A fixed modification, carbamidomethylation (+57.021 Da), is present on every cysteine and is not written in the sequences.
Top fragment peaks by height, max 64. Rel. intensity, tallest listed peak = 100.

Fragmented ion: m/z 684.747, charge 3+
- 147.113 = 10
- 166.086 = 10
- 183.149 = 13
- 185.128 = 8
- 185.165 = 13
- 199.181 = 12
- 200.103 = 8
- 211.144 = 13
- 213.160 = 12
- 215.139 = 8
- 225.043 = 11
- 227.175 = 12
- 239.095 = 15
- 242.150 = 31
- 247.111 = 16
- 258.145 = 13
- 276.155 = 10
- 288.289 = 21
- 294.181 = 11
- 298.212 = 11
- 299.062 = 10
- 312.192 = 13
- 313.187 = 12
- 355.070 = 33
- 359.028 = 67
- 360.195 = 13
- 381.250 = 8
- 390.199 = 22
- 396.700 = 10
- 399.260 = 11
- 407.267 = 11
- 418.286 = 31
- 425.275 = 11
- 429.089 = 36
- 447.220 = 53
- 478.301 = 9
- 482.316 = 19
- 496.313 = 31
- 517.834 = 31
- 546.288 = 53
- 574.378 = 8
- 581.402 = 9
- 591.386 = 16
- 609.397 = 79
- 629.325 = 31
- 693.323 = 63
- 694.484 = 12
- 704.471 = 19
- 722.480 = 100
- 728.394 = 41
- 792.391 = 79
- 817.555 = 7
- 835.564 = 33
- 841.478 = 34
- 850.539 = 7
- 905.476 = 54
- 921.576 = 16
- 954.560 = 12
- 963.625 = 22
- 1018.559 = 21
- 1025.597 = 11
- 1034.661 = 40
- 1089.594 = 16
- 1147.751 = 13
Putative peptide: LPLTLAIIQALLVM(ox)VGNEK
Probability: 95%
Chemical formula: C94H166N22O26S
Calculated mass: 2051.2064 Da
Bond coverage: 15 of 18
What each peak is: b7 (722.480), b6 (609.397), y7 (792.391), y6 (693.323), y8 (905.476), y5 (546.288), y4 (447.220), y7-CH4SO (728.394), b10 (1034.661), y8-CH4SO (841.478), b8 (835.564), int IQ (242.150), y6-CH4SO (629.325), int PLTLA (496.313), y3 (390.199), b9 (963.625), y9 (1018.559), b7-H2O (704.471), y10 (1089.594), int VM(ox) (247.111), b6-H2O (591.386), int LVM(ox) (360.195), int LV-CO (185.165), b2 (211.144), a2 (183.149), y2-H2O (258.145), b11 (1147.751), int PLT (312.192), y9-CH4SO (954.560), int IQA (313.187), int II-CO (199.181), a7 (694.484), int II (227.175), int LV (213.160), b4 (425.275), b4-H2O (407.267), int PLT-H2O (294.181), y10-CH4SO (1025.597), int LAI (298.212), int LTLA (399.260), y2 (276.155), y1 (147.113), y7²⁺ (396.700), a6 (581.402), int QA (200.103), int LA (185.128), int LT (215.139), b8-H2O (817.555)

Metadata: Experimental condition: organism: SEM1b microbial consortium (Ruminiclostridium thermocellum, Coprothermobacter proteolyticus, Methanothermobacter thermautotrophicus and others); material: cells from culture; medium: spruce cellulose medium; time: 23 h. enzyme=trypsin. Mass spectrometer Q Exactive, fragmentation HCD.